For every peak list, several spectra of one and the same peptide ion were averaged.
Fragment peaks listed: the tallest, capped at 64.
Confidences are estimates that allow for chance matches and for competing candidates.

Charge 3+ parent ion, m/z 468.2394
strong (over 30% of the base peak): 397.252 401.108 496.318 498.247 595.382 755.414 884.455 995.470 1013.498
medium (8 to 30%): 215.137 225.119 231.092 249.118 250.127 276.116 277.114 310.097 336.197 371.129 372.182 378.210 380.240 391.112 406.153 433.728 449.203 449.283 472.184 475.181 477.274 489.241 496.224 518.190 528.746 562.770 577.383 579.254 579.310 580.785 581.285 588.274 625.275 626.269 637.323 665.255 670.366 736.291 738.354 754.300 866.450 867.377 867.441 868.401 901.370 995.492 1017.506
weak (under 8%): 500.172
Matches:
* ELFEEC[Carbamidomethyl]VVHLK (99%)
Calculated monoisotopic mass: 1401.6962 Da | Residues the ladder does not order: H9-K11
Annotation: 215.137: a2, 225.119: b2-H2O, 249.118: internal FE-CO, 277.114: internal FE, 336.197: internal VVH, 378.210: y6(2+), 397.252: y3, 406.153: internal FEE, 433.728: y7-H2O(2+), 449.283: internal VVHL, 496.224: internal C[Carbamidomethyl]VVH, 496.318: y4, 498.247: y8-H2O(2+), 518.190: internal EEC[Carbamidomethyl]V, 580.785: y9(2+), 595.382: y5, 637.323: y10(2+), 755.414: y6, 866.450: y7-H2O, 867.441: y7-H2O 13C, 884.455: y7, 995.492: y8-H2O, 1013.498: y8

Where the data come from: Derived from Zea mays. Fragmentation used: CID.